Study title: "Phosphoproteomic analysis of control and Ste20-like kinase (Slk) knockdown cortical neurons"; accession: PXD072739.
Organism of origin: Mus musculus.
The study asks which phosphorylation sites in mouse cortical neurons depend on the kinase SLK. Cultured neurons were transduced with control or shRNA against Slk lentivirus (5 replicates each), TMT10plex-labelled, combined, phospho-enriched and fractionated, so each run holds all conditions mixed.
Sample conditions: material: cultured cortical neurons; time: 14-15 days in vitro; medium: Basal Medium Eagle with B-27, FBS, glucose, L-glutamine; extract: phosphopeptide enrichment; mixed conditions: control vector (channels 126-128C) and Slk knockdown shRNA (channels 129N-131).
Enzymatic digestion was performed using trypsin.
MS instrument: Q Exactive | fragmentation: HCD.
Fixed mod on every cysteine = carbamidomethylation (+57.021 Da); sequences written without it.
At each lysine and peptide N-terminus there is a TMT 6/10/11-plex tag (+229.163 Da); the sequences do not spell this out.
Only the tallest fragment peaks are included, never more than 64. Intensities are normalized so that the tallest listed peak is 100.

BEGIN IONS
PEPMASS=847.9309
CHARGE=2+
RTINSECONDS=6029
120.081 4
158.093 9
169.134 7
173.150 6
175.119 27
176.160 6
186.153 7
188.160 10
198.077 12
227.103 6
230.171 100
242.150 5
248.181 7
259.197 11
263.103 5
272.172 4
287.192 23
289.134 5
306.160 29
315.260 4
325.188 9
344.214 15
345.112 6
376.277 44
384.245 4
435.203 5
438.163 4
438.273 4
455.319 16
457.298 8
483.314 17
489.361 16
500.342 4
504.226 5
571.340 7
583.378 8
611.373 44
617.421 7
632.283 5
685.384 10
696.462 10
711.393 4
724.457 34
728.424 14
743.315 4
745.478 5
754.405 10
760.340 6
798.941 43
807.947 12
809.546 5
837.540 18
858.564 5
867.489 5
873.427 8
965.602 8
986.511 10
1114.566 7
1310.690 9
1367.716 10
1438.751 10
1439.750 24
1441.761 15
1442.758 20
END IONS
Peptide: GPVQLIQQS(ph)EMR - confident, 99%
Formula: C66[13C]4H121N19[15N]O24PS
Bond coverage: 10 of 11
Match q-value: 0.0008
Neutral mass: 1693.847 Da
Labelled peaks:
tag ion	230.171
b4	611.373
precursor-H3PO4^2	798.941
b5	724.457
y2	306.160
y1	175.119
b1	287.192
b6	837.540
b3	483.314
a3	455.319
a1	259.197
y8-H3PO4	986.511
a5	696.462
internal PVQ	325.188
y11-H3PO4	1310.690
y1-NH3	158.093
a4	583.378
b7	965.602
y7-H3PO4	873.427
y9-H3PO4	1114.566
y6-H3PO4	760.340
a6	809.546
y4-H3PO4	504.226
y3	435.203
y2-NH3	289.134
y5-H3PO4	632.283
internal QL	242.150
internal PVQL	438.273
b2	384.245